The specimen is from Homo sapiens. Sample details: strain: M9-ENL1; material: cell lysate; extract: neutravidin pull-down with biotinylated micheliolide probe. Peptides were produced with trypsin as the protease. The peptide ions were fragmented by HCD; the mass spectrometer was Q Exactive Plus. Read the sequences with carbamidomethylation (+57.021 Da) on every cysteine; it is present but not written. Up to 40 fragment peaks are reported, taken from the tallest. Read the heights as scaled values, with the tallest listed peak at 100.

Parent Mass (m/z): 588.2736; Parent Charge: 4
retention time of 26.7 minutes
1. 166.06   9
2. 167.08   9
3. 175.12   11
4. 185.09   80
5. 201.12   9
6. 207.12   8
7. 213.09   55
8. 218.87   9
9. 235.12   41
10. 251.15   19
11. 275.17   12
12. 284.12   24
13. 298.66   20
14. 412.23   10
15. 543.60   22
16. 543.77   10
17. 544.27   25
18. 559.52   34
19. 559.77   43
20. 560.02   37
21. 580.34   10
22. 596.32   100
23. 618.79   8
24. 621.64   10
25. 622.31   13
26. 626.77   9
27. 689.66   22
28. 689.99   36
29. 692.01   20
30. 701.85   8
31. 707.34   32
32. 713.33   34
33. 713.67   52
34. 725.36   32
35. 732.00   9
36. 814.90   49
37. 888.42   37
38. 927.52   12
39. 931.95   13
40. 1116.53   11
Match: DPAGM[+15.9949]PHPETGKDLYEPSHGAK (near certain)
Modifications: oxidation on M5; Calculated monoisotopic mass: 2349.0696 Da; Mass error: -1.8 ppm; Explained intensity: 80%; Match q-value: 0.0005; From protein: Bifunctional 3'-phosphoadenosine 5'-phosphosulfate synthase 1 (PAPSS1, O43252); Taxon: Homo sapiens; Residues whose order the peaks leave open: G4-M5, P6-H7, P8-E9, T10-K12, D13-L14, P17-S18, G20-K22
Assigned peaks:
y6: 596.32
a2: 185.09
b2: 213.09
y20+++ isotope: 713.67
y15++: 814.90
y21++++ isotope: 559.77
internal-PH: 235.12
y21++++ 2nd isotope: 560.02
y8: 888.42
y19+++ isotope: 689.99
y21++++: 559.52
y20+++: 713.33
y7: 725.36
b3: 284.12
y19+++: 689.66
y15+++: 543.60
y6++: 298.66
y17++: 931.95
y3: 275.17
y10: 1116.53
y17+++: 621.64
y4: 412.23
y2-NH3: 201.12
internal-PH-CO: 207.12
y13++: 701.85